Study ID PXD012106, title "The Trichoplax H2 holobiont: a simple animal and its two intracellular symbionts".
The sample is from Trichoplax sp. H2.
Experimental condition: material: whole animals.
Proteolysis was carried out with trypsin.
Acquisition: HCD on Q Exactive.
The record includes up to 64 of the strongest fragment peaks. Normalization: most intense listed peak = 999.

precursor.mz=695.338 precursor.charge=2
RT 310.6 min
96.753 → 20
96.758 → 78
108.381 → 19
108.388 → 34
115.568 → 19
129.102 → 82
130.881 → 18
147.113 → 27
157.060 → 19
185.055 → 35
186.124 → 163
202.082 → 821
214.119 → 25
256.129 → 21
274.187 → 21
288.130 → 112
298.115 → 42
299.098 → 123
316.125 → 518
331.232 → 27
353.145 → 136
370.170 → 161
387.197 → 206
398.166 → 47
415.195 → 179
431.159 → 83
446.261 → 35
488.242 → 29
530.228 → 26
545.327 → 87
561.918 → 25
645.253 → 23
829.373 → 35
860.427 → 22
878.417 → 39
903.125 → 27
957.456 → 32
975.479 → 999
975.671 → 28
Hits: {"SNNVPSMDVDALK": 0.99}
Mods: none | Molecular formula: C57H96N16O22S | Calculated monoisotopic mass: 1388.6606 Da | Bonds covered: 8 of 12 | Residues the ladder does not order: S1-N2, S6-D8, A11-L12
Marked peaks: y1-H2O (129.102) | y1 (147.113) | b2-NH3 (185.055) | internal NV-CO (186.124) | b2 (202.082) | internal NV (214.119) | a3 (288.130) | b3-H2O (298.115) | b3-NH3 (299.098) | b3 (316.125) | y3 (331.232) | y7-H2O++ (387.197) | b4-NH3 (398.166) | b4 (415.195) | internal PSMD (431.159) | y4 (446.261) | y9++ (488.242) | internal PSMDV (530.228) | y5 (545.327) | internal PSMDVD (645.253) | y8-H2O (860.427) | y8 (878.417) | y9-H2O (957.456) | y9 (975.479)